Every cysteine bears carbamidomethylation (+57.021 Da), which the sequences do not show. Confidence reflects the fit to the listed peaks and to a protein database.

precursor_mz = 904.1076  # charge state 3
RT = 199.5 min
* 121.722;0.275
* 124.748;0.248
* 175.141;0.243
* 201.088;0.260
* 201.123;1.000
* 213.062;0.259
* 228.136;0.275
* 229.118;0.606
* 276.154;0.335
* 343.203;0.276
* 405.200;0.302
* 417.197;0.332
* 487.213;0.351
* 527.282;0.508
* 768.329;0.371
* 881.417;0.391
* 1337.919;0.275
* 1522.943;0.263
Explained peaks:
a2 201.12
b2 229.12
b5 527.28
y7 881.42
y6 768.33
y2 276.15
y3 405.20
int. LN 228.14
int. AE 201.09
First choice: DILNAVAEMSVMDVVELITMMEEK
How sure: 90%
Mods: none
Error: +0.9 ppm
Matched intensity: 62%
Bonds covered: 6 of 23
From protein: Large ribosomal subunit protein bL12 (rplL, B4EYV0)
Neutral mass: 2709.301 Da
Termini: one end was not made by the enzyme

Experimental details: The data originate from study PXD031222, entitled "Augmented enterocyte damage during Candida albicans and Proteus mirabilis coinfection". Organisms in this study: Candida albicans and Proteus mirabilis HI4320. Recorded for this sample: strain: HI4320; medium: KBM cell culture medium; treatment: none (unconditioned medium); time: 5 h. Proteolysis: trypsin. Spectra were acquired on Q Exactive HF.